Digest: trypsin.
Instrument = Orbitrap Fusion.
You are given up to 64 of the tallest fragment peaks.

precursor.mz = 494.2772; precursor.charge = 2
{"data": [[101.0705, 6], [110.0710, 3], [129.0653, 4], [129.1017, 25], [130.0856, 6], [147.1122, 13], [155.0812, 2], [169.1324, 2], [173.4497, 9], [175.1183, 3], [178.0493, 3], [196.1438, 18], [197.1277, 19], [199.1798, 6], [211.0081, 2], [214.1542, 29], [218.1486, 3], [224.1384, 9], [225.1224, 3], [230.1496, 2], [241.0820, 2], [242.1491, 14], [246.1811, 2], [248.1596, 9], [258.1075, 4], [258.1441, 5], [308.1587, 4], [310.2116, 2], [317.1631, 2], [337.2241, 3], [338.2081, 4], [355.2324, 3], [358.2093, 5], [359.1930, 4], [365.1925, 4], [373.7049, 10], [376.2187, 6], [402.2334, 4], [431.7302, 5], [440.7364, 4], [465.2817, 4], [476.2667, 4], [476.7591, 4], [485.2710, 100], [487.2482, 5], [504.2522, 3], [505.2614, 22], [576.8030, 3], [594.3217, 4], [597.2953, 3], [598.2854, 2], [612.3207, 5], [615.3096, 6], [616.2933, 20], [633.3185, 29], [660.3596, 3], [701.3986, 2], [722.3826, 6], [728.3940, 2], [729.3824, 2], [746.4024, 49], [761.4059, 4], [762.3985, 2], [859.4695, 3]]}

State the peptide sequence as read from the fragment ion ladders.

Since the precursor at m/z 494.2772 has charge 2+, its neutral mass is 986.540 Da.

y series, C-terminal end first, starting from the mass of water plus a proton (19.018):
y1 147.1122: +128.0944 = K
y2 248.1596: +101.0474 = T
y3 376.2187: +128.0591 = Q
y4 505.2614: +129.0427 = E
y5 633.3185: +128.0571 = Q
y6 746.4024: +113.0839 = L/I
From the final y ion to the full peptide (MH+): 241.14 = tentatively L/I + Q, order unknown

The b-ion series, read from the N-terminus, with a start of 1.007 (one proton):
b2 242.1491: +241.1418 = tentatively L/I + Q, order unknown
b3 355.2324: +113.0833 = L/I

These steps get as far as <gap 241.1418>LQEQTK, leaving the gaps open. Leu and Ile weigh the same, so both are written L.

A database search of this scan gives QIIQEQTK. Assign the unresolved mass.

QI accounts for the 241.1418 gap (calc. 241.143).
The whole peptide comes to 986.540 Da, against 986.540 measured.

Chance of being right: 0.99
Peak identities: a1 at 101.07; y1-H2O at 129.10; y1-NH3 at 130.09; y1 at 147.11; a2 at 214.15; b2-H2O at 224.14; b2-NH3 at 225.12; y2-H2O at 230.15; b2 at 242.15; y2 at 248.16; int. QE at 258.11; y5-H2O(2+) at 308.16; y5(2+) at 317.16; b3-H2O at 337.22; b3-NH3 at 338.21; b3 at 355.23; y3-H2O at 358.21; y3-NH3 at 359.19; y6-NH3(2+) at 365.19; y6(2+) at 373.70; y3 at 376.22; b4-H2O at 465.28; p-H2O(2+) at 485.27; y4-H2O at 487.25; y4 at 505.26; b5-H2O at 594.32; y5-H2O at 615.31; y5-NH3 at 616.29; y5 at 633.32; b6-H2O at 722.38; y6-H2O at 728.39; y6-NH3 at 729.38; y6 at 746.40